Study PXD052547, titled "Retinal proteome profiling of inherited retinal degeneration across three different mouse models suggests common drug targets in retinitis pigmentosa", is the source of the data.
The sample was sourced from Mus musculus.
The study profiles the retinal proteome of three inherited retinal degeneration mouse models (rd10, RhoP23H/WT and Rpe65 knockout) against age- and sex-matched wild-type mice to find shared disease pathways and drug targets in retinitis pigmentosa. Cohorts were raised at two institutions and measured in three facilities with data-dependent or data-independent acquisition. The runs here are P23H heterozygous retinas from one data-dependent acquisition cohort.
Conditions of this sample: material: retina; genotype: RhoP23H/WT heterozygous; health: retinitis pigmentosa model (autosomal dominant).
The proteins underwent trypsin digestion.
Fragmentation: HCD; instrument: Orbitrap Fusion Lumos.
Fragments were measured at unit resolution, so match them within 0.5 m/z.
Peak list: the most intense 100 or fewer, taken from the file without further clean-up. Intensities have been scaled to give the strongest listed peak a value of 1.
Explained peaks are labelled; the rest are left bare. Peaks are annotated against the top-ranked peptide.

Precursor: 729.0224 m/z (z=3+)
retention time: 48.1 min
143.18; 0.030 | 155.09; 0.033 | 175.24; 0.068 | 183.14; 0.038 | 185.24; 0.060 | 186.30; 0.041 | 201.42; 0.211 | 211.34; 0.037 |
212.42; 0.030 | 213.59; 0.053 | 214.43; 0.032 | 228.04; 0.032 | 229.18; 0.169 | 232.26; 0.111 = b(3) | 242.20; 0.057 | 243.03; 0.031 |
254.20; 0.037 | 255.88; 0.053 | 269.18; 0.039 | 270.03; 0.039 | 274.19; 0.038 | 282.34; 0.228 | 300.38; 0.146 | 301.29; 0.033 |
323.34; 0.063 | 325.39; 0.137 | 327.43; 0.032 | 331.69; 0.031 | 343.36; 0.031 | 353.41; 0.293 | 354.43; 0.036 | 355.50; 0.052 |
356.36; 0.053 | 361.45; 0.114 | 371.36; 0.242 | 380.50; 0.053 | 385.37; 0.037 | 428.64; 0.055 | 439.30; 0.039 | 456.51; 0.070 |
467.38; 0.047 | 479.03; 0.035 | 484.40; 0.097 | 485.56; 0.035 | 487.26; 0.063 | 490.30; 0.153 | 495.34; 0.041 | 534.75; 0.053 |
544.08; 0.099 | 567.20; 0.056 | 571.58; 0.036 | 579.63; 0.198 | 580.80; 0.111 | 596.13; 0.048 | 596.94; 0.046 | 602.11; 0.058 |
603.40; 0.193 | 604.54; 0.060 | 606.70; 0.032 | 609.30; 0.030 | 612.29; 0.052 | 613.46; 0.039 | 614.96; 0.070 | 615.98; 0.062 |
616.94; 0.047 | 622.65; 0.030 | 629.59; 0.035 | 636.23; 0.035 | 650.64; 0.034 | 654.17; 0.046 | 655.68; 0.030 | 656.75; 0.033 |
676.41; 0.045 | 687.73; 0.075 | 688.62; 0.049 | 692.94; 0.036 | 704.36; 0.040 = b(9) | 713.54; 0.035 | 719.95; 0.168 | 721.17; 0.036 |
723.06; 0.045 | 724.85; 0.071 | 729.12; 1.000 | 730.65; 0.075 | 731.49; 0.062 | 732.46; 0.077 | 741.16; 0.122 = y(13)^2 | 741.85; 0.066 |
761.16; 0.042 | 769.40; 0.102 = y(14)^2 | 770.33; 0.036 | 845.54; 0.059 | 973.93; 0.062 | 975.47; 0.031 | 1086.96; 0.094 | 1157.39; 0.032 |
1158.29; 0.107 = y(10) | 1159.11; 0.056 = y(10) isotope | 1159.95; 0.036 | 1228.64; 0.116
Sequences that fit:
1) SSGTGASVGPPQPSDQDTLVQR selected as M+1 - 55%
2) something else - 45%
Observed mass: 2184.045 Da (M+1 peak)